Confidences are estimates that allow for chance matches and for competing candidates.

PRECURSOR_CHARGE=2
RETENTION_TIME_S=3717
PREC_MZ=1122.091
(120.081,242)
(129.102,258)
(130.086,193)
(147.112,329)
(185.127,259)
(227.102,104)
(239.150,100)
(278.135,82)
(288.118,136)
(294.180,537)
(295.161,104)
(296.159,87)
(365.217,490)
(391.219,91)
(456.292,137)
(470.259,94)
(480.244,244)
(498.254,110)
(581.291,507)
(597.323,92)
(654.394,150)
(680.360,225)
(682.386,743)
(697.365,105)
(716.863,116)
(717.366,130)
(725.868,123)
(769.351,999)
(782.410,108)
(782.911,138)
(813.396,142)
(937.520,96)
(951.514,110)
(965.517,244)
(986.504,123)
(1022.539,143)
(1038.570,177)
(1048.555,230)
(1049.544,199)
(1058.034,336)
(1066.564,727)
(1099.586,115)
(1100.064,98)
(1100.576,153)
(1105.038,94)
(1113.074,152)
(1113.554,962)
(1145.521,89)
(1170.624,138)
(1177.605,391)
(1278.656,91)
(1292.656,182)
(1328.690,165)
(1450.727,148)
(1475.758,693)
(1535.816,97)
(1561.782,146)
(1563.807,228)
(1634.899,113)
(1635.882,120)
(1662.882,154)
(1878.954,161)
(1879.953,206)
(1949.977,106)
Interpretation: VRLSPEPWTPETGLVTDAFK
How sure: very strong, 99%
Elemental formula: C103H159N25O31; Monoisotopic mass: 2242.1634 Da; Explained intensity: 63%; Bond coverage: 12 of 19; Protein match: Long-chain-fatty-acid--CoA ligase 4 (ACSL4, O60488); Residues: 671-690; Observed mass: 2242.167 Da; Residues the ladder does not order: V1-S4, P5-E6, P7-W8, P10-E11, T12-G13
Ion assignments: 120.081 (immonium F) | 129.102 (y1-H2O) | 130.086 (y1-NH3) | 147.112 (y1) | 227.102 (int(PE)) | 239.150 (b2-NH3) | 288.118 (int(ETG)) | 294.180 (y2) | 365.217 (y3) | 456.292 (b4) | 480.244 (y4) | 498.254 (int(PETGL)) | 581.291 (y5) | 597.323 (int(PETGLV)) | 654.394 (a6) | 680.360 (y6) | 682.386 (b6) | 716.863 (b13-H2O++) | 717.366 (b13-H2O++ isotope) | 725.868 (b13++) | 782.410 (b14++) | 782.911 (b14++ isotope) | 937.520 (a8) | 951.514 (y9) | 965.517 (b8) | 1038.570 (a9) | 1048.555 (b9-H2O) | 1049.544 (b9-NH3) | 1066.564 (b9) | 1113.074 (parent-H2O++) | 1177.605 (y11) | 1278.656 (y12) | 1292.656 (b11) | 1450.727 (b13) | 1535.816 (a14) | 1561.782 (y14) | 1563.807 (b14) | 1662.882 (b15) | 1878.954 (b17) | 1879.953 (b17 isotope) | 1949.977 (b18)

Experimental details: Biological source: Homo sapiens. Sample conditions: strain: HEK293; material: cells; extract: total proteome; method: SILAC labelling; fraction: 05. Protein digestion was performed with trypsin. Peptide fragmentation: HCD.